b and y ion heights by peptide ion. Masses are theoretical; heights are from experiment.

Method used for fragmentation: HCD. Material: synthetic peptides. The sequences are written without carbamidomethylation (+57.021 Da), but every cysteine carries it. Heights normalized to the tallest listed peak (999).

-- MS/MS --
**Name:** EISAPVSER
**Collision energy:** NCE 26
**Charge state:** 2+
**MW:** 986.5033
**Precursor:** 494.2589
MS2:
Mz 175.119 Int 40 = y1
Mz 243.134 Int 113 = b2
Mz 294.161 Int 343 = y5(2+)
Mz 304.162 Int 12 = y2
Mz 329.680 Int 47 = y6(2+)
Mz 330.166 Int 34 = b3
Mz 373.196 Int 13 = y7(2+)
Mz 391.194 Int 95 = y3
Mz 401.203 Int 12 = b4
Mz 429.738 Int 9 = y8(2+)
Mz 490.262 Int 45 = y4
Mz 587.315 Int 999 = y5
Mz 658.352 Int 108 = y6
Mz 745.384 Int 684 = y7
Mz 813.399 Int 4 = b8
Mz 858.468 Int 5 = y8

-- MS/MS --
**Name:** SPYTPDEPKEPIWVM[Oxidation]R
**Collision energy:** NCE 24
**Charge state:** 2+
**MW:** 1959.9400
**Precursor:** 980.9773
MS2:
Mz 185.092 Int 281 = b2
Mz 348.155 Int 344 = b3
Mz 421.223 Int 306 = y3
Mz 449.203 Int 999 = b4
Mz 661.283 Int 322 = b6
Mz 756.879 Int 832 = y12(2+)
Mz 790.325 Int 513 = b7
Mz 807.403 Int 754 = y13(2+)
Mz 817.439 Int 406 = y6
Mz 888.935 Int 733 = y14(2+)
Mz 1144.516 Int 377 = b10
Mz 1171.629 Int 953 = y9
Mz 1300.672 Int 402 = y10
Mz 1512.752 Int 751 = y12

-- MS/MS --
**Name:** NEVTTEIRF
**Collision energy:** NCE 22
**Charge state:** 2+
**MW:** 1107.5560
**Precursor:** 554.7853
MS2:
Mz 166.086 Int 111 = y1
Mz 244.093 Int 701 = b2
Mz 322.187 Int 65 = y2
Mz 343.161 Int 504 = b3
Mz 433.243 Int 17 = y7(2+)
Mz 435.271 Int 97 = y3
Mz 444.209 Int 97 = b4
Mz 472.246 Int 165 = b8(2+)
Mz 497.764 Int 33 = y8(2+)
Mz 564.314 Int 101 = y4
Mz 665.362 Int 247 = y5
Mz 766.409 Int 999 = y6
Mz 865.478 Int 734 = y7
Mz 994.520 Int 18 = y8

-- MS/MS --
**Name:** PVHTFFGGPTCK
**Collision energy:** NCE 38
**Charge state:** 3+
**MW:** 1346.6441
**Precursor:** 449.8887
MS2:
Mz 147.113 Int 194 = y1
Mz 167.597 Int 55 = b3(2+)
Mz 197.128 Int 52 = b2
Mz 218.121 Int 113 = b4(2+)
Mz 253.126 Int 500 = y4(2+)
Mz 281.636 Int 67 = y5(2+)
Mz 291.655 Int 34 = b5(2+)
Mz 307.143 Int 999 = y2
Mz 334.187 Int 460 = b3
Mz 408.191 Int 506 = y3
Mz 422.211 Int 12 = b8(2+)
Mz 435.235 Int 401 = b4
Mz 505.244 Int 455 = y4
Mz 562.265 Int 328 = y5
Mz 582.303 Int 135 = b5
Mz 601.277 Int 70 = b11(2+)
Mz 619.287 Int 727 = y6
Mz 766.355 Int 171 = y7
Mz 786.393 Int 13 = b7
Mz 843.415 Int 28 = b8
Mz 913.424 Int 21 = y8
Mz 1014.471 Int 20 = y9

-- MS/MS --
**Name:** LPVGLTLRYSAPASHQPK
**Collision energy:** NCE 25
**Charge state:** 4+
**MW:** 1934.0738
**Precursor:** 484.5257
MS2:
Mz 147.113 Int 112 = y1
Mz 211.144 Int 251 = b2
Mz 244.166 Int 85 = y2
Mz 255.145 Int 47 = y4(2+)
Mz 298.661 Int 50 = y5(2+)
Mz 310.213 Int 37 = b3
Mz 334.180 Int 25 = y6(2+)
Mz 367.234 Int 31 = b4
Mz 382.706 Int 374 = y7(2+)
Mz 418.225 Int 43 = y8(2+)
Mz 452.246 Int 82 = y12(3+)
Mz 509.283 Int 59 = y4
Mz 523.623 Int 58 = y14(3+)
Mz 542.630 Int 495 = y15(3+)
Mz 575.653 Int 541 = y16(3+)
Mz 586.345 Int 116 = b11(2+)
Mz 596.315 Int 134 = y5
Mz 608.004 Int 999 = y17(3+)
Mz 667.352 Int 62 = y6
Mz 670.390 Int 67 = b13(2+)
Mz 677.865 Int 69 = y12(2+)
Mz 728.389 Int 116 = y13(2+)
Mz 764.405 Int 158 = y7
Mz 784.931 Int 39 = y14(2+)
Mz 813.442 Int 351 = y15(2+)
Mz 862.976 Int 59 = y16(2+)

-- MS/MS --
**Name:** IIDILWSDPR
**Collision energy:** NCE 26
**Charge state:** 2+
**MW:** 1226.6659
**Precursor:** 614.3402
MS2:
Mz 175.119 Int 64 = y1
Mz 227.175 Int 346 = b2
Mz 272.172 Int 649 = y2
Mz 342.202 Int 658 = b3
Mz 387.199 Int 91 = y3
Mz 387.201 Int 91 = y6(2+)
Mz 455.286 Int 502 = b4
Mz 474.231 Int 258 = y4
Mz 568.370 Int 180 = b5
Mz 660.310 Int 901 = y5
Mz 754.450 Int 75 = b6
Mz 773.394 Int 655 = y6
Mz 886.478 Int 198 = y7
Mz 956.509 Int 22 = b8
Mz 1001.505 Int 999 = y8
Mz 1114.589 Int 73 = y9

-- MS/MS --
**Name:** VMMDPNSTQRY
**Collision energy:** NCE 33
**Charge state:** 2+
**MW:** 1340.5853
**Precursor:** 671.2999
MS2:
Mz 182.081 Int 4 = y1
Mz 231.116 Int 238 = b2
Mz 338.182 Int 22 = y2
Mz 362.157 Int 8 = b3
Mz 433.212 Int 158 = y7(2+)
Mz 466.241 Int 30 = y3
Mz 477.184 Int 26 = b4
Mz 490.725 Int 12 = y8(2+)
Mz 556.245 Int 2 = y9(2+)
Mz 567.289 Int 44 = y4
Mz 621.766 Int 4 = y10(2+)
Mz 654.321 Int 83 = y5
Mz 768.363 Int 78 = y6
Mz 865.416 Int 999 = y7
Mz 980.443 Int 144 = y8
Mz 1111.484 Int 170 = y9
Mz 1242.524 Int 26 = y10

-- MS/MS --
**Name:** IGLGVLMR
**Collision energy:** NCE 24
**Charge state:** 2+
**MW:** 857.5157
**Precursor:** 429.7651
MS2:
Mz 171.113 Int 300 = b2
Mz 175.119 Int 45 = y1
Mz 259.660 Int 15 = y4(2+)
Mz 284.197 Int 66 = b3
Mz 288.170 Int 1 = y5(2+)
Mz 306.159 Int 62 = y2
Mz 341.218 Int 31 = b4
Mz 344.712 Int 148 = y6(2+)
Mz 373.223 Int 5 = y7(2+)
Mz 419.243 Int 263 = y3
Mz 440.287 Int 29 = b5
Mz 518.312 Int 156 = y4
Mz 553.371 Int 4 = b6
Mz 575.333 Int 909 = y5
Mz 684.411 Int 1 = b7
Mz 688.417 Int 356 = y6
Mz 745.439 Int 999 = y7

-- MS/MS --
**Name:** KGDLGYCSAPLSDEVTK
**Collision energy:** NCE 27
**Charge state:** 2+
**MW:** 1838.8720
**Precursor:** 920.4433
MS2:
Mz 147.113 Int 241 = y1
Mz 186.124 Int 26 = b2
Mz 248.160 Int 721 = y2
Mz 301.151 Int 257 = b3
Mz 347.229 Int 189 = y3
Mz 414.235 Int 140 = b4
Mz 476.271 Int 301 = y4
Mz 525.240 Int 72 = b10(2+)
Mz 591.298 Int 79 = y5
Mz 634.320 Int 270 = b6
Mz 678.330 Int 211 = y6
Mz 747.332 Int 136 = b14(2+)
Mz 794.350 Int 132 = b7
Mz 881.382 Int 149 = b8
Mz 888.467 Int 999 = y8
Mz 952.419 Int 838 = b9
Mz 959.504 Int 195 = y9
Mz 1046.536 Int 239 = y10
Mz 1049.472 Int 65 = b10
Mz 1162.556 Int 222 = b11
Mz 1206.567 Int 363 = y11
Mz 1249.588 Int 81 = b12
Mz 1364.615 Int 278 = b13
Mz 1369.630 Int 122 = y12
Mz 1426.652 Int 271 = y13
Mz 1493.658 Int 238 = b14
Mz 1539.736 Int 104 = y14
Mz 1592.726 Int 325 = b15
Mz 1693.774 Int 100 = b16

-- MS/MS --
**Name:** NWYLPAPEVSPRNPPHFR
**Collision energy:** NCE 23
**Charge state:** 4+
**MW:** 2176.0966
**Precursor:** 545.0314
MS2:
Mz 175.119 Int 8 = y1
Mz 301.130 Int 196 = b2
Mz 402.888 Int 14 = y10(3+)
Mz 464.193 Int 202 = b3
Mz 478.253 Int 349 = y12(3+)
Mz 501.932 Int 27 = y13(3+)
Mz 510.778 Int 12 = y8(2+)
Mz 534.283 Int 999 = y14(3+)
Mz 554.294 Int 31 = y9(2+)
Mz 571.978 Int 282 = y15(3+)
Mz 577.277 Int 70 = b4
Mz 603.828 Int 44 = y10(2+)
Mz 626.332 Int 18 = y16(3+)
Mz 653.352 Int 14 = y5
Mz 668.336 Int 33 = b17(3+)
Mz 668.349 Int 33 = y11(2+)
Mz 688.359 Int 12 = y17(3+)
Mz 716.876 Int 444 = y12(2+)
Mz 745.367 Int 16 = b6
Mz 752.394 Int 67 = y13(2+)
Mz 800.921 Int 445 = y14(2+)